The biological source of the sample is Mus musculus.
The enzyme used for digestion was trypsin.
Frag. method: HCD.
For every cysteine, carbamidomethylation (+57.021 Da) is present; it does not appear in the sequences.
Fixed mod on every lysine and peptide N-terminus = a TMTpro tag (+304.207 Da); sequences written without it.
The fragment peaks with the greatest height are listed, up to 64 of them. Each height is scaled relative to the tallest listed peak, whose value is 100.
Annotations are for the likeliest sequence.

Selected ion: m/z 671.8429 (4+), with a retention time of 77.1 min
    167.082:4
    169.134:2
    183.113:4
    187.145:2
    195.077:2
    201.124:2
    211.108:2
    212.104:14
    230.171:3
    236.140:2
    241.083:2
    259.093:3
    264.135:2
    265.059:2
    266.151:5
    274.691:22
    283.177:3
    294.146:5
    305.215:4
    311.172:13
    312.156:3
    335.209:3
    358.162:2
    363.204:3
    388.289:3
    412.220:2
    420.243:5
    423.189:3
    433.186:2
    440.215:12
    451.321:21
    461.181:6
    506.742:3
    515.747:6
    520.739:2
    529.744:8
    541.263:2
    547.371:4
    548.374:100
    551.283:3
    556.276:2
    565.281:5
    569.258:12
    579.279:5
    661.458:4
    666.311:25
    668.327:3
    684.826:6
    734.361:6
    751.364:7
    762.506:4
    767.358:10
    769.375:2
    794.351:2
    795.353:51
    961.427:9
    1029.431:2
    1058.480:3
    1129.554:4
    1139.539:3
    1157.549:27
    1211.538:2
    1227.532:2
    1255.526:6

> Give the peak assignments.
451.321 -> y(1), 548.374 -> y(2), 274.691 -> y(2)²⁺, 661.458 -> y(3), 762.506 -> y(4), 420.243 -> b(1), 551.283 -> b(2), 666.311 -> b(3), 795.353 -> b(4), 1255.526 -> b(8), 961.427 -> b(6)-H3PO4, 1058.480 -> b(7)-H3PO4, 1157.549 -> b(8)-H3PO4, 767.358 -> a(4), 1227.532 -> a(8), 183.113 -> int(VT-H2O), 201.124 -> int(VT), 212.104 -> int(PN), 241.083 -> int(EE-H2O), 259.093 -> int(EE), 265.059 -> int(PS[Phospho]), 311.172 -> int(VPN), 358.162 -> int(VEE), 440.215 -> int(PNVE), 461.181 -> int(PS[Phospho]PV), 569.258 -> int(PNVEE), 668.327 -> int(PNVEEV), 305.215 -> intact tag

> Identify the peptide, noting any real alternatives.
DMDEPS[Phospho]PVPNVEEVTLPK - 99%

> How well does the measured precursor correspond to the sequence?
Referenced to the computed m/z of 671.8401, the error is +4.2 ppm.

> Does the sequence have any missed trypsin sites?
No.